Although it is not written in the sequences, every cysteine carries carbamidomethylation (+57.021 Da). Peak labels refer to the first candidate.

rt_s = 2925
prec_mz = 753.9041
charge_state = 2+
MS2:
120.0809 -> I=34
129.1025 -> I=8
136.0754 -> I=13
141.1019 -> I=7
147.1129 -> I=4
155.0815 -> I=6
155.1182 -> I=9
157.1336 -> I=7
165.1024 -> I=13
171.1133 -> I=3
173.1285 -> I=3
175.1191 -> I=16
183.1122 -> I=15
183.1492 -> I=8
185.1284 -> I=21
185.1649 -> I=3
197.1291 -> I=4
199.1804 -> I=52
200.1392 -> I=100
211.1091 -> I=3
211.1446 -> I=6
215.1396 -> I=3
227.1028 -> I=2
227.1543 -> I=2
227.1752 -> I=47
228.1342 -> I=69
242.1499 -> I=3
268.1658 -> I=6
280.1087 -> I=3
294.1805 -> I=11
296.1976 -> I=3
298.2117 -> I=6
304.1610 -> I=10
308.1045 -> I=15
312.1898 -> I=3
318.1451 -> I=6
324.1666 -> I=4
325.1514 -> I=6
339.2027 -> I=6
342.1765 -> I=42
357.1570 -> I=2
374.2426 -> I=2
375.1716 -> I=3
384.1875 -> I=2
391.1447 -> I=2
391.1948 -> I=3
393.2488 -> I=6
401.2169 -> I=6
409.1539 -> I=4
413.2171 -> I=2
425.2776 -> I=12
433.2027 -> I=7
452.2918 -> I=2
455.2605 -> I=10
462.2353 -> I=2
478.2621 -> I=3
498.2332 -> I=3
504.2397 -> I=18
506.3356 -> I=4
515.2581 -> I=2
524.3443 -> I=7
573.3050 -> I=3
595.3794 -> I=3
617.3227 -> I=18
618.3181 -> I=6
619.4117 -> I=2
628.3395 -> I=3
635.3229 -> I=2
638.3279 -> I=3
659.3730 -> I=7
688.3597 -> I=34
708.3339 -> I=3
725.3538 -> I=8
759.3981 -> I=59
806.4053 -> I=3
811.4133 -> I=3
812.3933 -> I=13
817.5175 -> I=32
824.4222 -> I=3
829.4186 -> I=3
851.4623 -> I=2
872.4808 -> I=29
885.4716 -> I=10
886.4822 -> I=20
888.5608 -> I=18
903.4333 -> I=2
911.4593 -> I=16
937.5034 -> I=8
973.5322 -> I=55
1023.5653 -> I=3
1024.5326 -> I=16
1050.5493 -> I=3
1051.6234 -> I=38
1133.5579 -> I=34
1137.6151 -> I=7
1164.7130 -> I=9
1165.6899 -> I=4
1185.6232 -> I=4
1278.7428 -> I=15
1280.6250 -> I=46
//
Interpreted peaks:
m/z 120.0809: imm. F
m/z 175.1191: y1
m/z 199.1804: a2
m/z 227.1752: b2
m/z 304.1610: y2
m/z 357.1570: int. CTL-H2O
m/z 374.2426: b3
m/z 375.1716: int. CTL
m/z 391.1447: int. FCT-H2O
m/z 409.1539: int. FCT
m/z 433.2027: y3
m/z 478.2621: y9-H2O++
m/z 504.2397: y4
m/z 617.3227: y5
m/z 635.3229: b5
m/z 688.3597: y6
m/z 759.3981: y7
m/z 872.4808: y8
m/z 973.5322: y9
m/z 1133.5579: y10
m/z 1185.6232: b11-H2O
m/z 1280.6250: y11
Proposed sequence: LIFCTLAALAEER - 99%
Modified residues: only the fixed ones | Calculated monoisotopic mass: 1505.7912 Da | Share of listed intensity explained: 39% | Backbone bonds with an ion: 11 of 12 | Protein match: tRNA (guanine(27)-N(2))-dimethyltransferase (TRMT1L, Q7Z2T5) | Position in protein: 262-274 | Species: Homo sapiens | Observed mass: 1505.794 Da

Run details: Sample: Homo sapiens. The sample: run type: fraction series; strain: Hep3B; material: cells; health: hepatocellular carcinoma; method: Q Exactive, data-dependent LC-MS/MS; fraction: fraction 19. Fragmentation used: HCD.